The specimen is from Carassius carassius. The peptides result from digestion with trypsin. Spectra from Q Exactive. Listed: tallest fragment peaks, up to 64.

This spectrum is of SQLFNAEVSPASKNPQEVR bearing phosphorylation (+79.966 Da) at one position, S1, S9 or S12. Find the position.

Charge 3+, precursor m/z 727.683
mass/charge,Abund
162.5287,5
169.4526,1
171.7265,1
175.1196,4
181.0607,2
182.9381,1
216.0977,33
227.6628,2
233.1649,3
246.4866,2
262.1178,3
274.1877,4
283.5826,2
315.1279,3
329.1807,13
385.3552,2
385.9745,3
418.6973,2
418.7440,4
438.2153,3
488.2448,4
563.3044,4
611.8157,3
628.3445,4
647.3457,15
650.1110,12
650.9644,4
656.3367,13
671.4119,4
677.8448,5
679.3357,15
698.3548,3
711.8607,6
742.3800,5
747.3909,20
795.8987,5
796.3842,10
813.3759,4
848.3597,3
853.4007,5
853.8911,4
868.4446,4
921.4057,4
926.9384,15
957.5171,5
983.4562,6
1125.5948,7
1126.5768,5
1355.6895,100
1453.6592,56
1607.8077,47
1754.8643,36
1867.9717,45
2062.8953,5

The site turns out to be S9: SQLFNAEVS[Phospho]PASKNPQEVR. ion(s): y10^2 at 563.3044, y8 at 957.5171 and y10 at 1125.5948 | fits: S9 | does not fit: S12. Judged by b2 at 216.0977, b3 at 329.1807 and y16^2 at 926.9384, the fit is to S9 and not to S1.

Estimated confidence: very high, 99%
Annotated peaks: 175.12 [y1], 274.19 [y2], 628.34 [y5], 742.38 [y6], 957.52 [y8], 1125.59 [y10], 563.30 [y10^2], 796.38 [y14^2], 853.40 [y15^2], 926.94 [y16^2], 983.46 [y17^2], 216.10 [b2], 329.18 [b3], 647.35 [y12-98^2], 711.86 [y13-98^2], 747.39 [y14-98^2], 1607.81 [y15-98], 1754.86 [y16-98], 1867.97 [y17-98], 262.12 [int(FN)], 315.13 [int(NAE)]